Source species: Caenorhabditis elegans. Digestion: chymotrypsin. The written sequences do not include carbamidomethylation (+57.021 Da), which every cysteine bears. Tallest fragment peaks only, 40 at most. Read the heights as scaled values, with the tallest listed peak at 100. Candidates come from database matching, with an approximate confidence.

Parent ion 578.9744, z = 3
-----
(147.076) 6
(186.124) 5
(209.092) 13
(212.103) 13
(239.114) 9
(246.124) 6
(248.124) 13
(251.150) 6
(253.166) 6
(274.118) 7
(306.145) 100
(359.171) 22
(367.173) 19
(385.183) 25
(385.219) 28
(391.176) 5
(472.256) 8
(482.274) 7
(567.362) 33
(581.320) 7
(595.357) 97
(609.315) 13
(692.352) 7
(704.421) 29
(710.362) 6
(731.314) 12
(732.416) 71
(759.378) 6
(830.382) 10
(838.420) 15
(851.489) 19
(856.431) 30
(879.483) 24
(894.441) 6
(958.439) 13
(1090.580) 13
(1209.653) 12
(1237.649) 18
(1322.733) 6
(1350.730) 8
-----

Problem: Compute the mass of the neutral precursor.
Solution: The expression (m/z − 1.00728) × 3 evaluates to 1733.901 Da.

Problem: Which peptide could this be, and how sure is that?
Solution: IRDPIHFPNFIHTQ
Est. probability: 99%

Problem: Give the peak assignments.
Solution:
- b5, 595.357
- b6, 732.416
- a5, 567.362
- y7, 856.431
- a6, 704.421
- b3, 385.219
- y3, 385.183
- b7, 879.483
- FPN internal, 359.171
- a7, 851.489
- y3-H2O, 367.173
- b10, 1237.649
- y7-H2O, 838.420
- b9, 1090.580
- PNFIH internal, 609.315
- y2, 248.124
- PN internal, 212.103
- a10, 1209.653
- HT internal, 239.114
- PNFI internal, 472.256
- b11, 1350.730
- b4, 482.274
- a11, 1322.733
- y6, 759.378
- y1, 147.076
- b2-NH3, 253.166
- PNFIHT internal, 710.362
- IH internal, 251.150

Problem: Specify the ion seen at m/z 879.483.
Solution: m/z 879.483 is assigned as b7, that is, the first 7 residues (IRDPIHF), charge 1+.